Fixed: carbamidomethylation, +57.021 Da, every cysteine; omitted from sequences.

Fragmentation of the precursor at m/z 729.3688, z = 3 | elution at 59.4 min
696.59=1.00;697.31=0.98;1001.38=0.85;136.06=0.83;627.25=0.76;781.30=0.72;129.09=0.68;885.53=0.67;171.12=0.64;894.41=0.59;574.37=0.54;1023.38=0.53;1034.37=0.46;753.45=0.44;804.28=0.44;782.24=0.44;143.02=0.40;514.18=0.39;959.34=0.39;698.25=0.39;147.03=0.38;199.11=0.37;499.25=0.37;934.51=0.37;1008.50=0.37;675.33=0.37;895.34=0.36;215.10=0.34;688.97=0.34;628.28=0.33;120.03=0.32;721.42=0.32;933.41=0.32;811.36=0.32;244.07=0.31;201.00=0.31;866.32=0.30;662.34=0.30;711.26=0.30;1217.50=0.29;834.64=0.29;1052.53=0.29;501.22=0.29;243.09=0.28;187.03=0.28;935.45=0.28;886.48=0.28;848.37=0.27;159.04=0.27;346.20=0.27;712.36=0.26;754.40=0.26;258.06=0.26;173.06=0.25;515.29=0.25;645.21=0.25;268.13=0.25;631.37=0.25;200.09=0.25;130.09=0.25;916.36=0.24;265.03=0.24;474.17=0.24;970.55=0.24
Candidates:
1) IREDLPGLEETEETDQIAK: 99%
Chemical formula: C92H152N24O37
Monoisotopic mass: 2185.0750 Da
Precursor mass error: +4.4 ppm
Matched intensity: 27%
Bond coverage: 10 of 18
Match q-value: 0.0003
From protein: Vacuolar protein sorting-associated protein 35 (A0A913X772)
Position in protein: 752-770
Species: Exaiptasia diaphana
Order taken from the database: I1-R2, E3-D4, L5-G7, L8-E9, D15-A18
Fragment annotation:
627.25,b5 or b11^2+
781.30,b7
894.41,b8 or y16^2+
574.37,y5
1023.38,b9
1034.37,y9
804.28,y7
782.24,b7 isotope
514.18,b4
959.34,y17^2+
147.03,y1
675.33,y6
933.41,y8
258.06,b4^2+
916.36,y8-17

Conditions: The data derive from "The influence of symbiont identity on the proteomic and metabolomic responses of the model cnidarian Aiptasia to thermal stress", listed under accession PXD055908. This one is from Exaiptasia diaphana. The study asks how the identity of the dinoflagellate symbiont (native Breviolum minutum versus non-native Symbiodinium microadriaticum or Durusdinium trenchii) shapes the host proteome and metabolome response of the anemone Aiptasia to heat stress. Inoculated anemones were kept at control temperature or ramped to 32 °C, with 5 replicate jars per symbiont and temperature, and the host fraction was analysed. The sample: material: host tissue fraction (symbionts removed). The peptides come from proteins digested with trypsin. Fragmentation: HCD; instrument: Orbitrap Fusion Lumos. MS2 resolution: low (0.5 m/z tolerance).